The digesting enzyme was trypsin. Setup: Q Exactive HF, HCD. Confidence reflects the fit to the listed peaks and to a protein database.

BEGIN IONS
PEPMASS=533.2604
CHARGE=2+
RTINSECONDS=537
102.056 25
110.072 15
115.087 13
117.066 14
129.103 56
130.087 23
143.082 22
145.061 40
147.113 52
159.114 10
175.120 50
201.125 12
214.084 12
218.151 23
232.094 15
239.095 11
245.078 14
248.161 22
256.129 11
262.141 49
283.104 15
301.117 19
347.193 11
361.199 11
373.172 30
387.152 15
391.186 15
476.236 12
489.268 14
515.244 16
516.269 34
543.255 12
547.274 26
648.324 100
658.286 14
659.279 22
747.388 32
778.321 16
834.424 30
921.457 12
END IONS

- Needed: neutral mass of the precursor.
  Using (m/z − 1.00728) × 2, the mass is 1064.506 Da.

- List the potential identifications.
  SGSSVTAEEAK
Confidence in the match: firm, 99%

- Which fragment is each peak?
  648.324 y6
129.103 y1-H2O
147.113 y1
145.061 b2
747.388 y7
834.424 y8
547.274 y5
102.056 E immonium
130.087 y1-NH3
218.151 y2
301.117 b4-H2O
232.094 b3
117.066 a2
214.084 b3-H2O
476.236 y4
201.125 y2-NH3
921.457 y9
347.193 y3

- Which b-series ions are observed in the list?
  b2 and b3.

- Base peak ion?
  m/z 648.324 is assigned as y6, that is, the last 6 residues (TAEEAK), charge 1+.

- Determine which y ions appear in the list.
  y1, y2, y3, y4, y5, y6, y7, y8 and y9.